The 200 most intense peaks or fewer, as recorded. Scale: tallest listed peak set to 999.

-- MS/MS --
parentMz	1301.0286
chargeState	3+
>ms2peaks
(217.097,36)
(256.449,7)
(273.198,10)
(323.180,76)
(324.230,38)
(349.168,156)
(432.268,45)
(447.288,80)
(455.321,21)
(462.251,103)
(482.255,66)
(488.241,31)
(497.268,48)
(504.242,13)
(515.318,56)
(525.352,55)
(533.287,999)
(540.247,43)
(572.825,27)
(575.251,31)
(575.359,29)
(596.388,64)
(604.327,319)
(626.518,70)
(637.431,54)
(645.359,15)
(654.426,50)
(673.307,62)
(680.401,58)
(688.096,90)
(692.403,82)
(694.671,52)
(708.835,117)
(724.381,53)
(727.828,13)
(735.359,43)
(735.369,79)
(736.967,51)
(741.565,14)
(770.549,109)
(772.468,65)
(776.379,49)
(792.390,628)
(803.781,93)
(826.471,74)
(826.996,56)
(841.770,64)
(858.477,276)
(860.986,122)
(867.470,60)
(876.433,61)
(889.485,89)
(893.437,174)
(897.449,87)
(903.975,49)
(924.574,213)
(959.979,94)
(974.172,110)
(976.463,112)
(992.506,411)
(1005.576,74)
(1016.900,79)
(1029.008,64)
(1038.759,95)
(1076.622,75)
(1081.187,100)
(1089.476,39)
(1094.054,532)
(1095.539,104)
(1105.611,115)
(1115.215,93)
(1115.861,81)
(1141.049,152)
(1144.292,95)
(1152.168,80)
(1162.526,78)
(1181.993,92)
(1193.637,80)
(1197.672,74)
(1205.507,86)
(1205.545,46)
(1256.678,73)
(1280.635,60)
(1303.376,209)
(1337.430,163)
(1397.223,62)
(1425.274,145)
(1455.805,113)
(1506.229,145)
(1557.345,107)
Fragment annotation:
349.17	y3 +DSK
462.25	y4 +L
533.29	y5 +A
604.33	y6 +A
735.37	y7 +M
792.39	y8 +G
893.44	y9 +T
992.51	y10 +V
858.48	y17²⁺
488.24	y10-NH3²⁺
324.23	internal-LPL
Interpretation: YFSFPGELLMRMLQM(ox)LVLPLIISSLVTGMAALDSK, probability 35% / YFSFPGELLM(ox)RMLQMLVLPLIISSLVTGMAALDSK, probability 30% / YFSFPGELLMRM(ox)LQMLVLPLIISSLVTGMAALDSK, probability 20%
The site of the modification is ambiguous.
Organism: Rattus norvegicus
Neutral mass: 3900.064 Da

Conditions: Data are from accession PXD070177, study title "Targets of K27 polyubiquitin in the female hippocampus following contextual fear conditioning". The sample material stems from Rattus norvegicus. The study identifies proteins modified by K27-linked polyubiquitin in the dorsal hippocampus CA1 region of female rats after contextual fear conditioning, compared with naive animals. K27 polyubiquitinated proteins were immunoprecipitated and analysed by LC-MS/MS, with each sample run in duplicate. Experimental condition: strain: Sprague-Dawley; material: dorsal hippocampus CA1; extract: K27 polyubiquitin immunoprecipitation; sex: female. Digestion: trypsin. Acquisition was done on Bruker Daltonics timsTOF series.